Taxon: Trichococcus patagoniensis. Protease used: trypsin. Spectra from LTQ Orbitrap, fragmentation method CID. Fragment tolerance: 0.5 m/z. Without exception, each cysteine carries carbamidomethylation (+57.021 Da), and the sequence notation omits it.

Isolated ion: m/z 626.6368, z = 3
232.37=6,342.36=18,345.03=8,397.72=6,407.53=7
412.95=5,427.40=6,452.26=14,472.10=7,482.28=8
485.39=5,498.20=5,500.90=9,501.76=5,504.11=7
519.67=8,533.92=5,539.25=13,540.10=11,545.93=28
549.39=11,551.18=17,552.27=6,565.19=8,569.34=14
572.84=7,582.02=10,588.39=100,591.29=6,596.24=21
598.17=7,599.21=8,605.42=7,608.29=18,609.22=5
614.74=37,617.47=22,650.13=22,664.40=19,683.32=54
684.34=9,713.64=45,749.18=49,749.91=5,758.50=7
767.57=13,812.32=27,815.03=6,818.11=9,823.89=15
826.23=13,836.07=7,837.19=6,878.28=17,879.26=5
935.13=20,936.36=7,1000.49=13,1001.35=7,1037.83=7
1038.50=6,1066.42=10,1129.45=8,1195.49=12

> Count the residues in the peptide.
19 amino acid residues.

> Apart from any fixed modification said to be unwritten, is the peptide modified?
No, nothing to report.

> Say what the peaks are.
y3 +IGR (345.03), y4 +H (482.28), y5 +G (539.25), y6 +G (596.24), y7 +S (683.32), y7++ (342.36), y8 +E (812.32), y9++ +M (472.10), y10 +G (1000.49), y10++ (500.90), y11 +E (1129.45), y11++ (565.19), y12++ +V (614.74), y13++ +V (664.40), y14++ +V (713.64), y16++ +HA (818.11), y16+++ (545.93), y17+++ +A (569.34), y18+++ +G (588.39), b5 (452.26), b6 +V (551.18), b7 +V (650.13), b9 +VE (878.28), b11 +GM (1066.42), b11++ (533.92), b12 +E (1195.49), b12++ (598.17), b16++ (767.57), b17++ +I (823.89), b8 or y15++ (749.18), b6 isotope (552.27), y7 isotope (684.34), b9 isotope (879.26), y10 isotope (1001.35)

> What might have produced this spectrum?
- DGAHAVVVEGMESGGHIGR [99%]